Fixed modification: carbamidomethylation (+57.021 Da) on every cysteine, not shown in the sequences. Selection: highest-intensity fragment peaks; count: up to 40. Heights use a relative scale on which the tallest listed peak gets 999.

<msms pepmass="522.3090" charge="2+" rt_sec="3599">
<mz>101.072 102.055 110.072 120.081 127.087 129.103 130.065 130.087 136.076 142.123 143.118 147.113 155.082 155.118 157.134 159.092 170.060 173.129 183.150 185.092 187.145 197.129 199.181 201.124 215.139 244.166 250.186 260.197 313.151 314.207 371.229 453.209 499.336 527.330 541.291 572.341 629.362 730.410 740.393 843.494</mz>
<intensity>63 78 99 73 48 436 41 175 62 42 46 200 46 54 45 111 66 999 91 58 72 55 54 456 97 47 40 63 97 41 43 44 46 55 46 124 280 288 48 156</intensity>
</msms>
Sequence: SLLTGPSQLK (99%)
PTMs: none
Chemical formula: C46H82N12O15
Calculated mass: 1042.6023 Da
Error: +1.1 ppm
Matched intensity: 76%
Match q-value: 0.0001
Protein match: Phosphoglucomutase-like protein 5 (Pgm5, Q8BZF8)
Protein positions: 215-224
Organism: Mus musculus
Annotated peaks: immonium Q 101.07, int. GP-CO 127.09, y1-H2O+ 129.10, y1-NH3+ 130.09, y1+ 147.11, int. GP 155.08, a2+ 173.13, int. PS 185.09, int. LT-CO 187.15, int. LT-H2O 197.13, b2+ 201.12, int. LT 215.14, y2+ 260.20, int. PSQ 313.15, b3+ 314.21, y3-NH3+ 371.23, y5+ 572.34, y6+ 629.36, y7+ 730.41, y8+ 843.49

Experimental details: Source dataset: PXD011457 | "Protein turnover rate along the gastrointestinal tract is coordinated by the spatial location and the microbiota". The sample was obtained from Mus musculus. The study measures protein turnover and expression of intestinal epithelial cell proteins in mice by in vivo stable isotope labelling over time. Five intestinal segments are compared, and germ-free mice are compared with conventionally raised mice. Conditions of this sample: fraction: SAX fraction pH 11. Proteolysis: trypsin. Fragmentation was done with HCD.